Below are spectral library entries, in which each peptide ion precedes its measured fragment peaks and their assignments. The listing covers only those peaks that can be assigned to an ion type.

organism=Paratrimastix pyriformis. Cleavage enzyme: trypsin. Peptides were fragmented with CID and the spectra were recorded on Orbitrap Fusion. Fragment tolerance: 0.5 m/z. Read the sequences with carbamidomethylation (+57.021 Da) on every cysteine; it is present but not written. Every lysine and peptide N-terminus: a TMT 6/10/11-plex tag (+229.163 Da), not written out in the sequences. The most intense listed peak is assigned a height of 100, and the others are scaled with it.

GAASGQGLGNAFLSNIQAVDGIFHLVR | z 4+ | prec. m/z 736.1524
429.2 10 b(3)
516.2 6 b(4)
557.4 100 b(11)^2
701.3 15 b(6)
702.3 7 b(6)+i
758.2 21 b(7)
759.1 6 b(7)+i
785.3 47 y(14)^2
841.6 25 y(15)^2 or y(7)
871.6 10 b(8)
908.4 25 b(17)^2
914.9 31 y(16)^2
950.7 17 y(17)^2
1007.6 8 y(18)^2
1036.0 7 y(19)^2
Probability: 0.99

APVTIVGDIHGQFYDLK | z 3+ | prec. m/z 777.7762
273.3 7 a(1)
301.3 13 b(1)
376.3 33 y(1)
489.4 55 y(2)
490.3 16 y(2)+i
497.3 7 b(3)
580.4 10 b(4)-H2O
598.3 15 b(4)
604.3 27 y(3)
617.1 65 b(10)^2
619.1 64 y(8)^2
645.6 52 b(11)^2
675.3 45 y(9)^2
709.6 72 b(12)^2
711.4 22 b(5)
761.4 12 y(11)^2
767.4 45 y(4)
768.5 18 y(4)+i
802.0 12 y(12)-H2O^2
810.5 16 b(6)
811.6 10 b(6)+i
914.5 42 y(5)
922.4 79 b(15)^2
982.6 100 b(8)
983.7 72 b(8)+i
1016.5 70 y(16)^2
1025.5 6 y(6)-NH3
1042.6 13 y(6)
1043.6 11 y(6)+i
1095.7 53 b(9)
1096.7 34 b(9)+i
1099.6 76 y(7)
1236.7 14 y(8)
1237.8 11 y(8)+i
Probability: 0.99

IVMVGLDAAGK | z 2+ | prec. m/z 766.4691
315.3 19 a(1)
343.3 44 b(1)
376.3 10 y(1)
414.3 5 a(2)
433.3 28 y(2)
434.4 3 y(2)+i
442.4 41 b(2)
443.2 5 b(2)+i
504.3 19 y(3)
505.3 2 y(3)+i
545.4 6 a(3)
555.4 9 b(3)-H2O
573.3 59 b(3)
574.2 7 b(3)+i
575.3 100 y(4)
576.4 6 y(4)+i
672.4 57 b(4)
690.4 44 y(5)
691.5 12 y(5)+i
729.4 20 b(5)
730.6 2 b(5)+i
757.5 33 parent-H2O^2
803.5 15 y(6)
842.5 26 b(6)
860.5 93 y(7)
957.7 91 b(7)
959.5 41 y(8)
960.3 10 y(8)+i
1028.6 16 b(8)
1090.8 61 y(9)
1099.7 16 b(9)
1100.7 3 b(9)+i
1156.7 6 b(10)
Probability: 0.99